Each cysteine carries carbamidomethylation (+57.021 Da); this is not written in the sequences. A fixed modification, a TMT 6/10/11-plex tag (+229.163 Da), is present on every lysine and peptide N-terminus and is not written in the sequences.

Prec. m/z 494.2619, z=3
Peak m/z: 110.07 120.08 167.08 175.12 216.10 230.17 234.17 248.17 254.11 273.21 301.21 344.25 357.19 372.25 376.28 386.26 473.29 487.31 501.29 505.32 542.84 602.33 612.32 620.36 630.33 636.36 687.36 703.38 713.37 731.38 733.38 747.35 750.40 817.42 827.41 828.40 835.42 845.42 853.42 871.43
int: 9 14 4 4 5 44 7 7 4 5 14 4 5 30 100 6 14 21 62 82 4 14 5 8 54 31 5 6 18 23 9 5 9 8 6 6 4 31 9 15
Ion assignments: 376.28 y1, 505.32 y2, 636.36 y3, 750.40 y4, 301.21 b1, 372.25 b2, 501.29 b3, 630.33 b4, 731.38 b5, 845.42 b6, 487.31 y2-18, 733.38 y4-17, 612.32 b4-18, 713.37 b5-18, 827.41 b6-18, 828.40 b6-17, 273.21 a1, 344.25 a2, 473.29 a3, 602.33 a4, 703.38 a5, 817.42 a6, 216.10 internal TN, 230.17 cleaved tag
Top hit: AAEETNMEK
Probability correct: 99%
Elemental formula: C56[13C]8H107N13[15N]2O22S | Error: -0.4 ppm | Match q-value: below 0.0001 | Neutral mass: 1479.764 Da | Order not fixed by the main ion series: none

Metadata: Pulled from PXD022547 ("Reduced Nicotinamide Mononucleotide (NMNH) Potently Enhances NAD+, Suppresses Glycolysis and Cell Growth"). The sample was obtained from Homo sapiens. Sample details: material: cultured cells. Protease used: trypsin. Run on Orbitrap Fusion Lumos, fragmented with HCD.